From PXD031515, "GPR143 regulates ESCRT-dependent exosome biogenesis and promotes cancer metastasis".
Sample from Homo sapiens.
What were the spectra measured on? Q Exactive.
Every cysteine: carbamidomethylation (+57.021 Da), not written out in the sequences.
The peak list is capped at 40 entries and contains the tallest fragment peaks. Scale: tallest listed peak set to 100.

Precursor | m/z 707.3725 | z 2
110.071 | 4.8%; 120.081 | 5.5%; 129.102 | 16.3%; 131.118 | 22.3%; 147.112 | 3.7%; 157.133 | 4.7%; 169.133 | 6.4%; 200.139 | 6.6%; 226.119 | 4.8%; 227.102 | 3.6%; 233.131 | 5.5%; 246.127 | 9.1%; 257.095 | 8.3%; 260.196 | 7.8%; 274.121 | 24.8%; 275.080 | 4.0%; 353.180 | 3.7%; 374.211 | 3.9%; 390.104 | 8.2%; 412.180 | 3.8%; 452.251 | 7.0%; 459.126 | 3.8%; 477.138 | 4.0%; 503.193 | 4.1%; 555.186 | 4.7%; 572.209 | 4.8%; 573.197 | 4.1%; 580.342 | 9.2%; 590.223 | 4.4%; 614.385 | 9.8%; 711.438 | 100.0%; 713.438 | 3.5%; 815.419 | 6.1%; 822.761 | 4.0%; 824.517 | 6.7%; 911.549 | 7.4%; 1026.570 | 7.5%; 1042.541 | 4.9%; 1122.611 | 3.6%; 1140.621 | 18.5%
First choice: LCNDSLPPGTVKL
Certainty: very high
Other candidates: none
Modifications: only the fixed ones
Monoisotopic mass: 1412.7334 Da
Precursor mass error: -2.1 ppm
Bonds covered: 7 of 12
Protein match: Exportin-6 (XPO6, Q96QU8)
Position in protein: 1113-1125
Protein's organism: Homo sapiens
Stretches of unproven order: L1-C2, P8-V11, K12-L13
Identified fragments: 260.196 [y2], 614.385 [y6], 711.438 [y7], 824.517 [y8], 911.549 [y9], 1026.570 [y10], 1140.621 [y11], 274.121 [b2], 503.193 [b4], 590.223 [b5], 1122.611 [y11-H2O], 572.209 [b5-H2O], 573.197 [b5-NH3], 246.127 [a2], 275.080 [int(CN)], 353.180 [int(PPGT)], 390.104 [int(CND)], 452.251 [int(PPGTV)], 477.138 [int(CNDS)], 580.342 [int(PPGTVK)]